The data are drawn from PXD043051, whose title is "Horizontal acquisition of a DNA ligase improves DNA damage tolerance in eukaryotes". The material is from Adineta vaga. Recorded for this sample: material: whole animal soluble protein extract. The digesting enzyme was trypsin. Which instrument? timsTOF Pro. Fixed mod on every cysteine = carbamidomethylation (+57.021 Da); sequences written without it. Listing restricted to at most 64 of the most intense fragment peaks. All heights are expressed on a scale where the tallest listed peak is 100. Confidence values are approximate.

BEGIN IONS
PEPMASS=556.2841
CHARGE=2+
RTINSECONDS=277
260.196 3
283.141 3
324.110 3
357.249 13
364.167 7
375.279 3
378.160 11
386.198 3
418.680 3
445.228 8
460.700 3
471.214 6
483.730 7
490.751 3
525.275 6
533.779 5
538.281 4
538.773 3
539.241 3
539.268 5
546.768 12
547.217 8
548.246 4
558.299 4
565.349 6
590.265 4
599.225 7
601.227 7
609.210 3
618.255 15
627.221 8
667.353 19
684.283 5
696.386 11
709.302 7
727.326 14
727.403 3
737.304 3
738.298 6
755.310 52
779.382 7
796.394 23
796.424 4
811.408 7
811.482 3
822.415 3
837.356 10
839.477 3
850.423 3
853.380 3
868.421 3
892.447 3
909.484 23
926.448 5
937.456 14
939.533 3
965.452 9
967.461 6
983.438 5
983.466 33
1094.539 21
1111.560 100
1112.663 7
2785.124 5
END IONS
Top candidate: KGDDMAHPLK (0.99)
Monoisotopic mass: 1110.5492 Da
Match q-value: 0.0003
Source protein: Uncharacterized protein (XAT740_LOCUS41434, A0A815VDC7)
Precursor neutral mass: 1110.554 Da
Residues whose order the peaks leave open: none
Assignments: y2 (260.20), b3-H2O (283.14), y3 (357.25), b7^2 (378.16), b5 (547.22), y5 (565.35), b6-NH3 (601.23), b6 (618.26), y6 (696.39), b7-H2O (737.30), b7-NH3 (738.30), b7 (755.31), y7 (811.41), y8 (926.45), a9 (937.46), b9 (965.45), y9 (983.47), prec (1111.56)